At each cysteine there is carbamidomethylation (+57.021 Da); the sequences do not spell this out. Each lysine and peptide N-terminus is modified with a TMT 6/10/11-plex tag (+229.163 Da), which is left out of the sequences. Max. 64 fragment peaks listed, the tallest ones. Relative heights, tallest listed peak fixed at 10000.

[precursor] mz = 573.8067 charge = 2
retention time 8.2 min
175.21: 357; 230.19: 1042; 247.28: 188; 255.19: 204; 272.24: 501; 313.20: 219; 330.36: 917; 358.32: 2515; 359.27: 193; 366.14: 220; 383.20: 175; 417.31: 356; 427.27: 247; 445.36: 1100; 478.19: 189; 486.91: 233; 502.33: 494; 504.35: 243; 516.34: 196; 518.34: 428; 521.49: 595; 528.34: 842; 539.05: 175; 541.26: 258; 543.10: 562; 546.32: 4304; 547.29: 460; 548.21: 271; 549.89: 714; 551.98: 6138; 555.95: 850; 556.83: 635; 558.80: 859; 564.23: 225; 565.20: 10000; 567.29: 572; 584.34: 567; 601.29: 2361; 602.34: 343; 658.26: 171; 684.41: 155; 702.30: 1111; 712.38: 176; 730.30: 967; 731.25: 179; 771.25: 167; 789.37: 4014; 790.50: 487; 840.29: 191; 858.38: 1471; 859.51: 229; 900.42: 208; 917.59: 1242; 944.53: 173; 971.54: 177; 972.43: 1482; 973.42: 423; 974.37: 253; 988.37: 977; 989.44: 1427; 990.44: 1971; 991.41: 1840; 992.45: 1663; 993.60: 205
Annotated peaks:
175.21 → y1
504.35 → y4
601.29 → y5
702.30 → y6
789.37 → y7
358.32 → b1
445.36 → b2
546.32 → b3
730.30 → b5
858.38 → b6
972.43 → b7
272.24 → y2-NH3
584.34 → y5-NH3
427.27 → b2-H2O
528.34 → b3-H2O
330.36 → a1
518.34 → a3
565.20 → prec-H2O^2
359.27 → b1 13C
547.29 → b3 13C
602.34 → y5 13C
731.25 → b5 13C
790.50 → y7 13C
859.51 → b6 13C
973.42 → b7 13C
Putative peptide: QSTPSQNR, 99%
Chemical formula: C43[13C]4H80N15[15N]O17
Calculated mass: 1145.5992 Da
Error: -0.3 ppm
Bonds covered: 7 of 7
Taxon: Mus musculus
Measured neutral mass: 1145.599 Da
Order not fixed by the main ion series: none

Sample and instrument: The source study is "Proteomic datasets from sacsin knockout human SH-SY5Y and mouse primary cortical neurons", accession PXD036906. Sample organism: Mus musculus. The protein sample was treated with trypsin for digestion. Fragment ions were generated by CID. Fragment tolerance: 0.5 m/z.